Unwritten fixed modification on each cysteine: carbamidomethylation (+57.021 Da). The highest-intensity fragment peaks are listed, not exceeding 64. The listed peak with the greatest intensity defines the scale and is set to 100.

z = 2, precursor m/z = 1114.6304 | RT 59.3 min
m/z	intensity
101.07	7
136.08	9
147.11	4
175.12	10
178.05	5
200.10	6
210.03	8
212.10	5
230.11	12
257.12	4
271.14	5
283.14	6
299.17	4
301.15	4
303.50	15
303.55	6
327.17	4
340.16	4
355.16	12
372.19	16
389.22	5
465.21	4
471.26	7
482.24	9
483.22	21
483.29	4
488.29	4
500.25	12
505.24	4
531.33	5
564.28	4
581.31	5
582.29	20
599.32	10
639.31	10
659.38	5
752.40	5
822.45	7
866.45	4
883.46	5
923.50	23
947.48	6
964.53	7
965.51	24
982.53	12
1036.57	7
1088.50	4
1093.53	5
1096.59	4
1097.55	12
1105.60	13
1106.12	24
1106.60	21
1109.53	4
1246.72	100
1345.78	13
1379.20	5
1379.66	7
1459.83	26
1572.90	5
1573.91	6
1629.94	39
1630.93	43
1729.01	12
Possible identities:
1. QTAAQVGLNVPLITYQGSLVR (0.99)
Chemical formula: C99H166N28O30
Precursor mass error: +6.2 ppm
Bond coverage: 14 of 20
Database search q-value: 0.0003
Neutral mass: 2227.246 Da
Stretches of unproven order: Q1-T2, P11-I13, G17-V20
Annotated peaks:
175.12	y1+ +R
531.33	y5+
659.38	y6+ +Q
822.45	y7+ +Y
923.50	y8+ +T
1246.72	y11+ +PLI
1345.78	y12+ +V
1459.83	y13+ +N
1572.90	y14+ +L
1629.94	y15+ +G
1729.01	y16+ +V
230.11	b2+ +QT
301.15	b3+ +A
372.19	b4+ +A
500.25	b5+ +Q
599.32	b6+ +V
883.46	b9+ +GLN
982.53	b10+ +V
212.10	b2-H2O+
283.14	b3-H2O+
355.16	b4-NH3+
482.24	b5-H2O+
483.22	b5-NH3+
581.31	b6-H2O+
582.29	b6-NH3+
639.31	b7-NH3+
752.40	b8-NH3+
866.45	b9-NH3+
964.53	b10-H2O+
965.51	b10-NH3+
101.07	a1+
1106.12	parent-NH3++
200.10	internal AQ
271.14	internal AAQ
299.17	internal AQV
136.08	Y immonium
1573.91	y14+ isotope
1630.93	y15+ isotope

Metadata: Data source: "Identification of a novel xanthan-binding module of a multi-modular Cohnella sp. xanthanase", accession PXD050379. Taxon: Cohnella sp. Sample details: strain: 56 VKM B-36720; genome: JAZDQE000000000; material: culture supernatant (secretome); extract: in-gel tryptic digest. Proteins were subjected to digestion with trypsin. Instrument: Q Exactive HF, HCD.